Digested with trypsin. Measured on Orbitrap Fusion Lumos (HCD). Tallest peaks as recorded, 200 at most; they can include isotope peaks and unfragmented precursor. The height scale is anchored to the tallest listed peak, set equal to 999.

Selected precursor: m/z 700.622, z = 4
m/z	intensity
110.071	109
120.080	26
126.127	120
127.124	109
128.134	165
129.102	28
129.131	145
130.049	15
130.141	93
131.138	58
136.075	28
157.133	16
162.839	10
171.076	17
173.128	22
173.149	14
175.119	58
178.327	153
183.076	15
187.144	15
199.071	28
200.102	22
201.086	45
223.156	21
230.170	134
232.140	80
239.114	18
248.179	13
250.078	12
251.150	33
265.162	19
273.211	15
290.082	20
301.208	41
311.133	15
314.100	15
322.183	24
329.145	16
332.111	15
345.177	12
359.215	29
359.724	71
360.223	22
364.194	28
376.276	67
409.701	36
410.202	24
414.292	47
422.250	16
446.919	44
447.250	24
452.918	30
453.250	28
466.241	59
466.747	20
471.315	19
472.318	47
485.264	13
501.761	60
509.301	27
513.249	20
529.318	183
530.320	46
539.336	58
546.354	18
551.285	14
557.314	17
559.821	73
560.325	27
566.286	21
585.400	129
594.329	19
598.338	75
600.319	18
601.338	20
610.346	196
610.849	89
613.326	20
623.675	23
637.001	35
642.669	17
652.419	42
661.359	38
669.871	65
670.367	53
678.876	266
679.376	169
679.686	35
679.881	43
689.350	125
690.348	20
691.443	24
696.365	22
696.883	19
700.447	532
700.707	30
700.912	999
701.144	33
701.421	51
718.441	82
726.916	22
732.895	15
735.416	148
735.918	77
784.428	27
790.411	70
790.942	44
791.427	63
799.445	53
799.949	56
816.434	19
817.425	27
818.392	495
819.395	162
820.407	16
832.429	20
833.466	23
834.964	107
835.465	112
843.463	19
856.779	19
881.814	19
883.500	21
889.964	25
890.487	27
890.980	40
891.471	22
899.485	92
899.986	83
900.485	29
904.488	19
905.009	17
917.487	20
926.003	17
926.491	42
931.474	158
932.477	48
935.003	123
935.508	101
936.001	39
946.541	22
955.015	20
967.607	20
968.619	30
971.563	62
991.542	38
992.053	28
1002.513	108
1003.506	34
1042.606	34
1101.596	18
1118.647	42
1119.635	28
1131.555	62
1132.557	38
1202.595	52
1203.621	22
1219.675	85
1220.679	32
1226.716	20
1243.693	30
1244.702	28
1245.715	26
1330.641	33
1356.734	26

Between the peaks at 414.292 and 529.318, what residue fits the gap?
The two peaks differ by 115.026; this matches aspartate (D), residue mass 115.027.

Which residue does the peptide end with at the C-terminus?
Arginine, written R.

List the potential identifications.
(tmt)-ALDC(cam)ELAEAQLHTTAIDK(tmt)EGR - confident, 99%

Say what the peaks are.
b5 (818.392); y10^2+ (678.876); y9^2+ (610.346); b3 (529.318); y10^2+ M+1 (679.376); reporter (128.134); b5 M+1 (819.395); b6 (931.474); y11^2+ (735.416); reporter (129.131); cleaved tag (230.170); b4 (689.350); y15^2+ (935.003); reporter (126.127); y13^2+ M+1 (835.465); reporter (127.124); immonium H (110.071); b7 (1002.513); y13^2+ (834.964); y15^2+ M+1 (935.508); reporter (130.141); y14^2+ (899.485); y9^2+ M+1 (610.849); y9 (1219.675); y14^2+ M+1 (899.986); y4 (718.441); y2 (232.140); y11^2+ M+1 (735.918); y8^2+ (559.821); y4^2+ (359.724); y10-H2O^2+ (669.871); b8 (1131.555); y1 (175.119); reporter (131.138); y12^2+ M+1 (799.949); y12^2+ (799.445); y10-H2O^2+ M+1 (670.367); b9 (1202.595); b6 M+1 (932.477); b2 (414.292); b3 M+1 (530.320); internal AE (201.086); y10^2+ M+2 (679.881); y15-NH3^2+ (926.491); b1 (301.208); y14-NH3^2+ (890.980); y15^2+ M+2 (936.001); b8 M+1 (1132.557); y16^2+ (991.542); b10 (1330.641); internal LH (251.150); y9 M+1 (1220.679); y10^3+ (452.918); y14^2+ M+2 (900.485); y10^3+ M+1 (453.250); y8^2+ M+1 (560.325); y14-H2O^2+ (890.487); y7^2+ (509.301); y10 (1356.734); y15^3+ (623.675); y5 (833.466); y4^2+ M+1 (360.223); internal AQ (200.102); parent-NH3^4+ (696.365); internal LH-CO (223.156); internal C(cam)E (290.082); b4 M+1 (690.348); y9-H2O^2+ (601.338); y5-NH3 (816.434); b19^3+ (856.779); internal HT (239.114); y15-H2O^2+ (926.003); internal EAQ (329.145); internal AE-H2O (183.076); internal EAQ-H2O (311.133); a1 (273.211)

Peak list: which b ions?
b1, b2, b3, b4, b5, b6, b7, b8, b9, b10 and b19.